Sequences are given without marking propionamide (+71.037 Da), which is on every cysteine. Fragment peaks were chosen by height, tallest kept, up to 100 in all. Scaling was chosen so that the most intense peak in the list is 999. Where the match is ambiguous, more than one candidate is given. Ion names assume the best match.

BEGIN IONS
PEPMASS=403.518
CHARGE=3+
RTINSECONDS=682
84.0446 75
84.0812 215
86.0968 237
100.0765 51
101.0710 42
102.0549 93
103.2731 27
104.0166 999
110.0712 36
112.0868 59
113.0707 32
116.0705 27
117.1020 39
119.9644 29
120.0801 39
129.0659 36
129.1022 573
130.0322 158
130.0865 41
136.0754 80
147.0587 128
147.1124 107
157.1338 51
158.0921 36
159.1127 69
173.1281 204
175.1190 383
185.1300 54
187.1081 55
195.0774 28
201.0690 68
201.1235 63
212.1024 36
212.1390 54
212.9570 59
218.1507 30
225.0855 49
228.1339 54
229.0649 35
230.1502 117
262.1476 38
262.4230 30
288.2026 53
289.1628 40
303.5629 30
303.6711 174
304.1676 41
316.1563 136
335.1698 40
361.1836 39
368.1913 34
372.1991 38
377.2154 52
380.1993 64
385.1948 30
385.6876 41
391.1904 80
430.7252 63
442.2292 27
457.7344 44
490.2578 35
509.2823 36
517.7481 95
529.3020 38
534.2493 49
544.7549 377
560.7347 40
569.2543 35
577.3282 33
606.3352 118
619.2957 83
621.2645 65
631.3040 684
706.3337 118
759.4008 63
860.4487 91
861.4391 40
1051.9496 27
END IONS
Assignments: 175.12 -> y1 +R, 304.17 -> y2 +E, 391.19 -> y3 +S, 534.25 -> y4 +E(me), 631.30 -> y5 +P, 316.16 -> y5++, 759.40 -> y6 +K, 380.20 -> y6++, 860.45 -> y7 +T, 430.73 -> y7++, 517.75 -> y8++ +C, 158.09 -> y1-NH3, 147.06 -> a1, 84.04 -> immonium E-H2O, 84.08 -> immonium K-NH3, 102.05 -> immonium E, 112.09 -> immonium R-NH3
Possible sequences:
1. CCTKPE(me)SER, probability 90%
Elemental formula: C47H81N15O18S2 | Intensity explained: 31% | Bond coverage: 8 of 8 | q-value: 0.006 | From protein: Albumin (ALB, P02769) | Position in protein: 460-468 | Measured neutral mass: 1207.532 Da

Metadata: The specimen is from Bos taurus. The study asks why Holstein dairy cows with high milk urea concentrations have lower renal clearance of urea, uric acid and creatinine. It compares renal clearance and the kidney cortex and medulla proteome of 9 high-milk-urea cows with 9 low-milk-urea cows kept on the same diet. Conditions of this sample: strain: German Holstein; material: kidney cortex and medulla; medium: total mixed ration, 15% crude protein. Enzyme used for proteolysis: trypsin. Acquisition was done on Q Exactive HF.